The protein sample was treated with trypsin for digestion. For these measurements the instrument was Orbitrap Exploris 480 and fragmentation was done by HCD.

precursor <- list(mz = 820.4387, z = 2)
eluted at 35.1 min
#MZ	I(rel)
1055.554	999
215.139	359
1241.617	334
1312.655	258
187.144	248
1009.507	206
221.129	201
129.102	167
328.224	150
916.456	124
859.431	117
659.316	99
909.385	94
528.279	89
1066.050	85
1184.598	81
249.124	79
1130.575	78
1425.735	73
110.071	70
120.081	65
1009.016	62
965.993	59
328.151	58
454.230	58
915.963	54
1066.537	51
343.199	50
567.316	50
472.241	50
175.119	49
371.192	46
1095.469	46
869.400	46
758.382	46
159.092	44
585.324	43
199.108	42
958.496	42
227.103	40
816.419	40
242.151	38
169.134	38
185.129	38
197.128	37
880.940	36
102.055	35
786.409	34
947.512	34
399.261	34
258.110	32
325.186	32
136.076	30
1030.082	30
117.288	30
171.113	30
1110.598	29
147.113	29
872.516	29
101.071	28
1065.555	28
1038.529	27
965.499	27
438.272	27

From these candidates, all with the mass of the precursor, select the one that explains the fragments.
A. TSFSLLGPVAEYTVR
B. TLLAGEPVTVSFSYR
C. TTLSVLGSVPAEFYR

TLLAGEPVTVSFSYR, option B. Matches (b and y ions) = 1 for A, 15 for B and 1 for C.

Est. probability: 0.99
Marked peaks: 175.119 y1 | 659.316 y5 | 758.382 y6 | 859.431 y7 | 958.496 y8 | 1055.554 y9 | 528.279 y9^2+ | 1184.598 y10 | 1241.617 y11 | 1312.655 y12 | 1425.735 y13 | 215.139 b2 | 328.224 b3 | 399.261 b4 | 585.324 b6 | 1038.529 y9-NH3 | 197.128 b2-H2O | 438.272 b5-H2O | 567.316 b6-H2O | 187.144 a2 | 185.129 internal-LA | 199.108 internal-EP-CO | 227.103 internal-EP | 242.151 internal-LAG | 258.110 internal-AGE | 371.192 internal-LAGE | 102.055 imm(E) | 120.081 imm(F) | 136.076 imm(Y)